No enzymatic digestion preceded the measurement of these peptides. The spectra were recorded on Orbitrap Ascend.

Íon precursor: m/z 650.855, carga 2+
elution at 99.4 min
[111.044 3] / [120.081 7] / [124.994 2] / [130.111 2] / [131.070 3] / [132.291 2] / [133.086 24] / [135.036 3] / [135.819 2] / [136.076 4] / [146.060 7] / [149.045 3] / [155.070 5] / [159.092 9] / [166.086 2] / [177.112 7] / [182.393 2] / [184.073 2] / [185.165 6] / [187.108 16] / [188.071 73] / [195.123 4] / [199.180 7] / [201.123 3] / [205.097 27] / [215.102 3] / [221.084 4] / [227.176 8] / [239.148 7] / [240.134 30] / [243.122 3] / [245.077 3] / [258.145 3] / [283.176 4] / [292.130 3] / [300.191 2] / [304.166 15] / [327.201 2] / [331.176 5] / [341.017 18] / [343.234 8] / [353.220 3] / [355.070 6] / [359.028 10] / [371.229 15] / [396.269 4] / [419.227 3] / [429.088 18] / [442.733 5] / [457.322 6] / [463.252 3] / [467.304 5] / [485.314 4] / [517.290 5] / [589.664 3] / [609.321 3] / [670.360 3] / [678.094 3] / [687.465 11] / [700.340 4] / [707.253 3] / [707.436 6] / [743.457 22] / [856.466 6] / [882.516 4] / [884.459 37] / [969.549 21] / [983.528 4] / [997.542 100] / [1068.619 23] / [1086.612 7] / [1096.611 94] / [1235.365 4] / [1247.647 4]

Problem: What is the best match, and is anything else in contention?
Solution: DVNSQRALLVW, probability 0.99

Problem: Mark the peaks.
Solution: b9 997.542, b10 1096.611, b8 884.459, y1 205.097, a10 1068.619, a9 969.549, a2 187.108, y2 304.166, immonium W 159.092, LL internal 227.176, LL-CO internal 199.180, y9 1086.612, a8 856.466, b8^2 442.733, b6 700.340, b2 215.102

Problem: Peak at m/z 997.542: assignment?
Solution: It is b9 at m/z 997.542: the first 9 residues (DVNSQRALL), charge 1+.

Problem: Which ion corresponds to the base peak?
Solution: m/z 997.542 is b9: the first 9 residues (DVNSQRALL), charge 1+.